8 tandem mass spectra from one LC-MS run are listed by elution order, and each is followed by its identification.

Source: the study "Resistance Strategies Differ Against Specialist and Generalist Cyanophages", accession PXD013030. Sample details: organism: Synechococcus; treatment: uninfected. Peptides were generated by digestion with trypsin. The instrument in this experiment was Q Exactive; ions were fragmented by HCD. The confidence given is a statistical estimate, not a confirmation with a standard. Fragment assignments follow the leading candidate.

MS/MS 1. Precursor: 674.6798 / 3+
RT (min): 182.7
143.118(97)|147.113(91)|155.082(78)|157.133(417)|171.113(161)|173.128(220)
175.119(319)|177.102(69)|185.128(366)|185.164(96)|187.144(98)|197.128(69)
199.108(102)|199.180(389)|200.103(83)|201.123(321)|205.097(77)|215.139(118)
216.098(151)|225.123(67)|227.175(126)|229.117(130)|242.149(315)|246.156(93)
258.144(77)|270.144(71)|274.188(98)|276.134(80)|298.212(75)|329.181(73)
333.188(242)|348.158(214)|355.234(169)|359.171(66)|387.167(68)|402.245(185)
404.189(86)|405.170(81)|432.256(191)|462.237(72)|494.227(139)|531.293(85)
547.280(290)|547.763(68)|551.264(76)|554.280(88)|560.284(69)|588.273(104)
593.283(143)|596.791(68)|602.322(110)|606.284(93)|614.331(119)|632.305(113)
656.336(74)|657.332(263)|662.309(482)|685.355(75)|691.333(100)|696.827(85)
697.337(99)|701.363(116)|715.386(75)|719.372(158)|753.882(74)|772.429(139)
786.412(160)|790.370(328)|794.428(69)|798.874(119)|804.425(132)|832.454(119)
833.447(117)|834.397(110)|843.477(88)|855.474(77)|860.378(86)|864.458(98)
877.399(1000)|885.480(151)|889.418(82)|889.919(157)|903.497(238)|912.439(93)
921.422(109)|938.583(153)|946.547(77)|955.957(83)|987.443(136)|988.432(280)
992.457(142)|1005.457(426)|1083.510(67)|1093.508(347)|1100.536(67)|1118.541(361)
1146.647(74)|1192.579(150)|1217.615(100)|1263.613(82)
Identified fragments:
175.119: y1
554.280: y4
691.333: y5
921.422: y7
992.457: y8
1093.508: y9
1192.579: y10
596.791: y10^2+
1263.613: y11
632.305: y11^2+
696.827: y12^2+
798.874: y14^2+
834.397: y15^2+
227.175: b2
355.234: b3
588.273: y10-NH3^2+
790.370: y14-NH3^2+
889.418: y16-H2O^2+
889.919: y16-NH3^2+
199.180: a2
276.134: int. AGF
404.189: int. QAGF
Leading candidate: LIQAGFEAVTAETHFMTR [90%]
Share of listed intensity explained: 22%
Precursor neutral mass: 2021.018 Da

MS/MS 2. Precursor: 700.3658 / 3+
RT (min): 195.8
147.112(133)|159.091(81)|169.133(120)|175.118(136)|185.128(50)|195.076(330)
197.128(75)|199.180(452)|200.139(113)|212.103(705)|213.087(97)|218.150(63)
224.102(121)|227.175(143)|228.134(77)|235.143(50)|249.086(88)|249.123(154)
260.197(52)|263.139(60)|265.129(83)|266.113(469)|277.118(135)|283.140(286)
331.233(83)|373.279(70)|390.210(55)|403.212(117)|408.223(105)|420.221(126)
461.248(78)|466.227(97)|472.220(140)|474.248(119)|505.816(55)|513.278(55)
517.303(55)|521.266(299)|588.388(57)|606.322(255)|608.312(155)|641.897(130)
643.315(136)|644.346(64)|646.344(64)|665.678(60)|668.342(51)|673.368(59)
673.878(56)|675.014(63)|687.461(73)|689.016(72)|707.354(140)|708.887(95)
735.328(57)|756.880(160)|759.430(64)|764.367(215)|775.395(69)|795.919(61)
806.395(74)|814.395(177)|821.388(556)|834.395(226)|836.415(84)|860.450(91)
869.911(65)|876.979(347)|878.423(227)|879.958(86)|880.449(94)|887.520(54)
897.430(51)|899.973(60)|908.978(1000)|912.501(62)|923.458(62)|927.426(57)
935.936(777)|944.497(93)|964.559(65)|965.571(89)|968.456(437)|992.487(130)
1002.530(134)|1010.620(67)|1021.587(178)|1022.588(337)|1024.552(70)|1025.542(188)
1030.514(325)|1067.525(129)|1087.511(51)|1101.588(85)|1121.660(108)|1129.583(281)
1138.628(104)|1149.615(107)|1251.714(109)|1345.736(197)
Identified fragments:
147.112: y1
218.150: y2
331.233: y3
517.303: y5
646.344: y6
759.430: y7
887.520: y8
1149.615: y10
1345.736: y12
673.368: y12^2+
775.395: y14^2+
860.450: y16^2+
908.978: y17^2+
606.322: y17^3+
944.497: y18^2+
212.103: b2
283.140: b3
200.139: y2-H2O
876.979: y17-CH4SO^2+
899.973: y17-H2O^2+
912.501: y18-CH4SO^2+
195.076: b2-NH3
265.129: b3-H2O
266.113: b3-NH3
228.134: int. GLG
472.220: int. PGLGM[+15.9949]
Leading candidate: NPAPGLGM[+15.9949]PVFDKLEADLAK [99%]
Share of listed intensity explained: 33%
Precursor neutral mass: 2098.076 Da

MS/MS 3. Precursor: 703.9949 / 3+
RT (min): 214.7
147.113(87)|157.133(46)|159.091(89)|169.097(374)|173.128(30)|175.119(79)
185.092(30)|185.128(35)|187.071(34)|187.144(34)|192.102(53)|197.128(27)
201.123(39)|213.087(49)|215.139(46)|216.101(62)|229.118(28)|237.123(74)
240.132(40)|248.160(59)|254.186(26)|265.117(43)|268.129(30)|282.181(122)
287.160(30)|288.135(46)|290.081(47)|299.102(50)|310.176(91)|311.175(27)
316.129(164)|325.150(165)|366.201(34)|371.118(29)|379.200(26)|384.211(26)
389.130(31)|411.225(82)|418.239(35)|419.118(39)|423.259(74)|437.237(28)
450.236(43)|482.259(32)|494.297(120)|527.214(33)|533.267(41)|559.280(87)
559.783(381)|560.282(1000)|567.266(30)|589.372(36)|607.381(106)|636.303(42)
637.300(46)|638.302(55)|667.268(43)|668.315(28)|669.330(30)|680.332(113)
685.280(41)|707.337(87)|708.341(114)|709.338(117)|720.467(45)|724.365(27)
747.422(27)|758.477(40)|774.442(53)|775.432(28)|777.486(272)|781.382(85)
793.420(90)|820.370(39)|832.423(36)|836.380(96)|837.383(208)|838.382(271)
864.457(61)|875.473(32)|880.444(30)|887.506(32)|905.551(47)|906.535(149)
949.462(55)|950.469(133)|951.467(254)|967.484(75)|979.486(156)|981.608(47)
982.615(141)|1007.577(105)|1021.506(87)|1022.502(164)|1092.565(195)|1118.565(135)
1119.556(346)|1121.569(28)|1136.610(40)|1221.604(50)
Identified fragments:
147.113: y1
310.176: y2
423.259: y3
494.297: y4
607.381: y5
720.467: y6
777.486: y7
906.535: y8
1007.577: y9
1136.610: y10
265.117: b2
685.280: b6
667.268: b6-H2O
237.123: a2
Leading candidate: YTTDGFC[+57.0215]EETEGLLALYK [90%]
Share of listed intensity explained: 15%
Precursor neutral mass: 2108.963 Da

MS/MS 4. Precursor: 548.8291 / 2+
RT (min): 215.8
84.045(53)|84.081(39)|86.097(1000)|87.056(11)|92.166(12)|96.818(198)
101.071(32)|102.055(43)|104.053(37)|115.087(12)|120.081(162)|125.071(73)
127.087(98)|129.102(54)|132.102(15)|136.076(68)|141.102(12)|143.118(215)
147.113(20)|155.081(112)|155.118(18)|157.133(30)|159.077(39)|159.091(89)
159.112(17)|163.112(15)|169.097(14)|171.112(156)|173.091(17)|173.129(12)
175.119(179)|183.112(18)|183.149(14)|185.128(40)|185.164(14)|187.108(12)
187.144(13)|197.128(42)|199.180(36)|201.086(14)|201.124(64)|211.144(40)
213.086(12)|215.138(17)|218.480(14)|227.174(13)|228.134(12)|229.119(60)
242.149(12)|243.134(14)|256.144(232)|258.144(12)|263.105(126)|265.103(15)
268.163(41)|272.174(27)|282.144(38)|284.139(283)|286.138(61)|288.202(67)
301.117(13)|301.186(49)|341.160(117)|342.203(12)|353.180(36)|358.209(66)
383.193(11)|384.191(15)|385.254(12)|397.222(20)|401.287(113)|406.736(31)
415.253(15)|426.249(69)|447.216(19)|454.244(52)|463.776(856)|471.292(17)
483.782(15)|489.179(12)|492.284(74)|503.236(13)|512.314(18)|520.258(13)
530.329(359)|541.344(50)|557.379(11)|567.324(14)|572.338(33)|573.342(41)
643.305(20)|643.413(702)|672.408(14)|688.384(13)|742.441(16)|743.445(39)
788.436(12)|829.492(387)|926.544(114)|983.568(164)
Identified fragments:
175.119: y1
288.202: y2
401.287: y3
530.329: y4
643.413: y5
829.492: y6
415.253: y6^2+
926.544: y7
463.776: y7^2+
983.568: y8
492.284: y8^2+
171.112: b2
268.163: b3
454.244: b4
567.324: b5
512.314: y4-H2O
406.736: y6-NH3^2+
143.118: a2
426.249: a4
127.087: int. GP-CO
155.081: int. GP
199.180: int. LL-CO
215.138: int. LE-CO
227.174: int. LL
243.134: int. LE
256.144: int. PW-CO
284.139: int. PW
341.160: int. GPW
397.222: int. PWL
84.045: imm. E-H2O
86.097: imm. L/I
102.055: imm. E
159.091: imm. W
Leading candidate: LGPWLELLR [99%]
Share of listed intensity explained: 73%
Precursor neutral mass: 1095.644 Da

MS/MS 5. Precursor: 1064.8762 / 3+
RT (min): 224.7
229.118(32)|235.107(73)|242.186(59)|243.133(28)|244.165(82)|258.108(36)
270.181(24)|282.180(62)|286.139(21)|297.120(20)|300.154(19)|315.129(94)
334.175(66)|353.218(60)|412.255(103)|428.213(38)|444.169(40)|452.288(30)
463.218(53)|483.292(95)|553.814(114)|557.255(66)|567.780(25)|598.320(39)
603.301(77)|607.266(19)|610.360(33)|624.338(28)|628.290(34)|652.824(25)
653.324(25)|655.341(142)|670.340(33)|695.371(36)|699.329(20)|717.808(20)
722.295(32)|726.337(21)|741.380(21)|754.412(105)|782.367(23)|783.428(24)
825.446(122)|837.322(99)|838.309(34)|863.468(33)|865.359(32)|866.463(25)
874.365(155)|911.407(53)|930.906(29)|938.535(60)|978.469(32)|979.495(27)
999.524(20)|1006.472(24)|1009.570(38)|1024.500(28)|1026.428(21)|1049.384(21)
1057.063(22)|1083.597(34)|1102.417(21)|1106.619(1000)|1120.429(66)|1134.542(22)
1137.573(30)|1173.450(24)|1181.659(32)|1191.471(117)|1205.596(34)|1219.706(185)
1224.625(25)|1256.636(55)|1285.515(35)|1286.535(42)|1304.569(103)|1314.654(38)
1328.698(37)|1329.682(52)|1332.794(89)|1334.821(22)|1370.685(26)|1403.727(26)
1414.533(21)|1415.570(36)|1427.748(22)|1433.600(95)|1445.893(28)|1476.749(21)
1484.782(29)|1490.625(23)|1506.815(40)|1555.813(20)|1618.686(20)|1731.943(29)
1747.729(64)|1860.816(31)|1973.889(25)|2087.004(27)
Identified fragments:
244.165: y2
412.255: y4
483.292: y5
598.320: y6
655.341: y7
754.412: y8
825.446: y9
938.535: y10
1009.570: y11
1106.619: y12
553.814: y12^2+
1219.706: y13
610.360: y13^2+
1332.794: y14
1445.893: y15
235.107: b2
334.175: b3
463.218: b4
607.266: b6
722.295: b7
837.322: b8
1120.429: b11
1191.471: b12
1304.569: b13
1433.600: b14
1490.625: b15
1618.686: b16
1747.729: b17
1860.816: b18
1973.889: b19
2087.004: b20
1102.417: b11-H2O
1286.535: b13-H2O
229.118: int. VE
243.133: int. LE
258.108: int. QE
282.180: int. LPA
286.139: int. VEG
297.120: int. EGQ-H2O
300.154: int. LEG
315.129: int. EGQ
353.218: int. PALA
428.213: int. LEGQ
444.169: int. EGQE
452.288: int. PALAV
Leading candidate: AYVEGSDDPDAALEGQELLLPALAVGDAPAPK [90%]
Share of listed intensity explained: 67%
Precursor neutral mass: 3191.607 Da

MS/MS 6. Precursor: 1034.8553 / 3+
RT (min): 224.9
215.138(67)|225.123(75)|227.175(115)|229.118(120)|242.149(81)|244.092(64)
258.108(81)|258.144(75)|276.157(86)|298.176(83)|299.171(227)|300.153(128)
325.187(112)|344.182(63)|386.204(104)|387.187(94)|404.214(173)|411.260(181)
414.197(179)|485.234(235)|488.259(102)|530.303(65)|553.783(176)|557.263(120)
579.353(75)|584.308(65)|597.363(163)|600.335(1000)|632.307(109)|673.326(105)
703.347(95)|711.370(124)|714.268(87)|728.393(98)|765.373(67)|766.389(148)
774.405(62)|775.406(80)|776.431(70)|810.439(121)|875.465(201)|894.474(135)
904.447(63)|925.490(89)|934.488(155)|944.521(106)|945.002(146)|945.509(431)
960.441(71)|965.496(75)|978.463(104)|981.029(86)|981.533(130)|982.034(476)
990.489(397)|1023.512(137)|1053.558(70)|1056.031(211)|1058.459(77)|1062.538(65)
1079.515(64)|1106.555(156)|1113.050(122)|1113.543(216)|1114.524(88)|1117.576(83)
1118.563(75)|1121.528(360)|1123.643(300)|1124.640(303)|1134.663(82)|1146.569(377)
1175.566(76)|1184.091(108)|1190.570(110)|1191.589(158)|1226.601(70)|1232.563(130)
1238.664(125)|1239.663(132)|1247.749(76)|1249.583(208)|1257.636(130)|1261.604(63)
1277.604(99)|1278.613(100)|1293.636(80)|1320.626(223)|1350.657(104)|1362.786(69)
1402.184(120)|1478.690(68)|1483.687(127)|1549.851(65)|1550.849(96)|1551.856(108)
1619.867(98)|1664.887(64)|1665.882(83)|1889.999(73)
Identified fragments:
276.157: y2
404.214: y3
600.335: y5
728.393: y6
875.465: y7
990.489: y8
1121.528: y9
1249.583: y10
1320.626: y11
1483.687: y12
227.175: b2
597.363: b6
1134.663: b11
1247.749: b12
1619.867: b15
258.144: y2-H2O
386.204: y3-H2O
387.187: y3-NH3
711.370: y6-NH3
1232.563: y10-NH3
411.260: b4-H2O
579.353: b6-H2O
300.153: int. TTP
325.187: int. QPV
Leading candidate: LLTTPAPLQQALDQEYAQMDFQPVQEK [99%]
Share of listed intensity explained: 32%
Precursor neutral mass: 3101.544 Da

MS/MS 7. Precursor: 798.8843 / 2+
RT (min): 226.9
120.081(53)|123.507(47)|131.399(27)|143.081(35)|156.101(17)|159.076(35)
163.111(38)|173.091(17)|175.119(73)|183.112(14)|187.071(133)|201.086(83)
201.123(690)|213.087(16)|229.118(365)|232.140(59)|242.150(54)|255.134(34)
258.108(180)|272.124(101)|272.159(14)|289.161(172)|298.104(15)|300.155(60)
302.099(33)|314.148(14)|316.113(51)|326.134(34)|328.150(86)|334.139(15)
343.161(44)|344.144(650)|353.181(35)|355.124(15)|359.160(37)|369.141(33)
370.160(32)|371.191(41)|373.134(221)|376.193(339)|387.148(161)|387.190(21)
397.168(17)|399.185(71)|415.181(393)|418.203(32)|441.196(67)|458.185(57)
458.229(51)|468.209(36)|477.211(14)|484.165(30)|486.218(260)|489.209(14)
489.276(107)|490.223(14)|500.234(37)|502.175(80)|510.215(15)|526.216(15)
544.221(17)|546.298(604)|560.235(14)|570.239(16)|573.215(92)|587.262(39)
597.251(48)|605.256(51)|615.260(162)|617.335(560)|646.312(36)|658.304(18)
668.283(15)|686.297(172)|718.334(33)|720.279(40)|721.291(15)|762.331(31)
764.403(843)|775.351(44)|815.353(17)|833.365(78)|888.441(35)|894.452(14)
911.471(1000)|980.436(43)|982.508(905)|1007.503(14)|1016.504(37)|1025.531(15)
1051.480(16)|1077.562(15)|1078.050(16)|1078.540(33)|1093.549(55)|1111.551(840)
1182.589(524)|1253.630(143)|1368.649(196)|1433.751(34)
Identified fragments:
175.119: y1
232.140: y2
289.161: y3
376.193: y4
489.276: y5
546.298: y6
617.335: y7
764.403: y8
911.471: y9
982.508: y10
1111.551: y11
1182.589: y12
1253.630: y13
1368.649: y14
229.118: b2
344.144: b3
415.181: b4
486.218: b5
615.260: b6
686.297: b7
833.365: b8
980.436: b9
1051.480: b10
894.452: y9-NH3
1093.549: y11-H2O
326.134: b3-H2O
397.168: b4-H2O
468.209: b5-H2O
597.251: b6-H2O
668.283: b7-H2O
815.353: b8-H2O
201.123: a2
387.190: a4
587.262: a6
658.304: a7
143.081: int. AA
159.076: int. DA-CO
173.091: int. AE-CO
187.071: int. DA
201.086: int. AE
242.150: int. AGL
258.108: int. DAA
272.124: int. AAE
300.155: int. IDA
343.161: int. AAEA
371.191: int. IDAA
387.148: int. DAAE
120.081: imm. F
Leading candidate: DIDAAEAFFAGLSGGR [99%]
Share of listed intensity explained: 85%
Precursor neutral mass: 1595.754 Da

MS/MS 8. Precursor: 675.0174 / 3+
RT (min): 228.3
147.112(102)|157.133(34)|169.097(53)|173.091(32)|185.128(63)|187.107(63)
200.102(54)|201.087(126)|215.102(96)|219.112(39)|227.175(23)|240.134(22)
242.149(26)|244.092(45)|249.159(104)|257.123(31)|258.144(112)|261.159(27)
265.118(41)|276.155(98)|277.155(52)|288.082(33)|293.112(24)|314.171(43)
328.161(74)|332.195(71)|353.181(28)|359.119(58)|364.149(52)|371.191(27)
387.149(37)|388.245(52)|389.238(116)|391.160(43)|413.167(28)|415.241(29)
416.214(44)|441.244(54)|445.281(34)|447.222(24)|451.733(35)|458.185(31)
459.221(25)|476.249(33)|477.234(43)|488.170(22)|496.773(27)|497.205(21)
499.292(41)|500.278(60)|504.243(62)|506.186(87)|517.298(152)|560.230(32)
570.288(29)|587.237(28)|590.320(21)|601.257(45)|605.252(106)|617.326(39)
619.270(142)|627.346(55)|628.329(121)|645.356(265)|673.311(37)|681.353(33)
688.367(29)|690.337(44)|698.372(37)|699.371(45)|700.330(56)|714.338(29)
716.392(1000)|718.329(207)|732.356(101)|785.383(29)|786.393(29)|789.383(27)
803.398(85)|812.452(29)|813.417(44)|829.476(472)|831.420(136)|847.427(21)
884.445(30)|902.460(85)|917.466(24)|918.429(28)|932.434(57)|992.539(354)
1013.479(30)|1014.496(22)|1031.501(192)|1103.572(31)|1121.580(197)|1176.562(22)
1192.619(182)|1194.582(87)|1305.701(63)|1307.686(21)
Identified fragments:
147.112: y1
276.155: y2
389.238: y3
517.298: y4
645.356: y5
716.392: y6
829.476: y7
415.241: y7^2+
992.539: y8
496.773: y8^2+
1121.580: y9
1192.619: y10
1305.701: y11
215.102: b2
387.149: b4
458.185: b5
605.252: b6
831.420: b8
902.460: b9
1031.501: b10
258.144: y2-H2O
627.346: y5-H2O
628.329: y5-NH3
699.371: y6-NH3
812.452: y7-NH3
1103.572: y9-H2O
700.330: b7-H2O
813.417: b8-H2O
884.445: b9-H2O
1176.562: b11-H2O
187.107: a2
157.133: int. LA-CO
173.091: int. AE-CO
185.128: int. LA
200.102: int. AQ
201.087: int. AE
219.112: int. AF
227.175: int. LL
242.149: int. QL
244.092: int. GDA
249.159: int. YI-CO
257.123: int. QQ
261.159: int. FL
265.118: int. EY-CO
277.155: int. YI
288.082: int. DGD
293.112: int. EY
314.171: int. LAE
328.161: int. AQQ
332.195: int. AFL
353.181: int. QLE-H2O
359.119: int. DGDA
364.149: int. AEY
371.191: int. QLE
391.160: int. GDAF
441.244: int. IAQQ
445.281: int. AFLL
447.222: int. DAFL
476.249: int. YIAQ
477.234: int. LAEY
Leading candidate: VDGDAFLLAEYIAQQLEK [99%]
Share of listed intensity explained: 75%
Precursor neutral mass: 2022.030 Da